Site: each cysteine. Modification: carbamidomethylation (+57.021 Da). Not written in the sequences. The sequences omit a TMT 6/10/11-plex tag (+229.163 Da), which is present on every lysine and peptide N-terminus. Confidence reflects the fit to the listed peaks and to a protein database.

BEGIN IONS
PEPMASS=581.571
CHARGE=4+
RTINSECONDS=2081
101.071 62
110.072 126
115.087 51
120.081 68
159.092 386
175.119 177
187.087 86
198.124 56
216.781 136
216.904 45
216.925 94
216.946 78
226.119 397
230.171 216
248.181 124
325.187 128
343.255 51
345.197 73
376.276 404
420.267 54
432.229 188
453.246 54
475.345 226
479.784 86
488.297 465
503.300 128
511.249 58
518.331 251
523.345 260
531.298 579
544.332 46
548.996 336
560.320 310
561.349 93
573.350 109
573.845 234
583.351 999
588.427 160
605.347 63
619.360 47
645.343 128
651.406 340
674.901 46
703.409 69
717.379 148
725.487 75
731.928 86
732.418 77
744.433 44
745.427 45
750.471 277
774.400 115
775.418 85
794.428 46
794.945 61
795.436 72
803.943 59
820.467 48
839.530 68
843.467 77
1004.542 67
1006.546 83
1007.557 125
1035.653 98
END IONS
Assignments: imm Q 101.071, imm H 110.072, imm W 159.092, cleaved tag 230.171, internal QPV 325.187, b1 345.197, y1 376.276, y5^2+ 420.267, b2 432.229, internal QQPV 453.246, y2 475.345, a3 503.300, y7^2+ 518.331, b3 531.298, y8-17^2+ 573.845, y3 588.427, y10^2+ 674.901, y11^2+ 703.409, b4 717.379, y4 725.487, y12^2+ 731.928, b5 774.400, y14-18^2+ 794.945, y14-17^2+ 795.436, y14^2+ 803.943, y5 839.530, y7 1035.653
Likeliest peptide: DSVWGSGGGQQPVNHLVK (prob. 99%)
Mods: only the fixed ones; Molecular formula: C97[13C]8H165N27[15N]2O30; Calculated mass: 2322.2486 Da; Bonds covered: 14 of 17; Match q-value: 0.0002; Taxon: Rattus norvegicus; Order taken from the database: G9-Q11, P12-V13

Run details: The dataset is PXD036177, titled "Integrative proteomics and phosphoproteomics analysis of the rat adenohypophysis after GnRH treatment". Species sampled: Rattus norvegicus. Sample conditions: material: adenohypophysis; multiplexed conditions: negative control and GnRH (gonadorelin) treated. Enzyme: trypsin. Data were collected with HCD fragmentation on Q Exactive HF.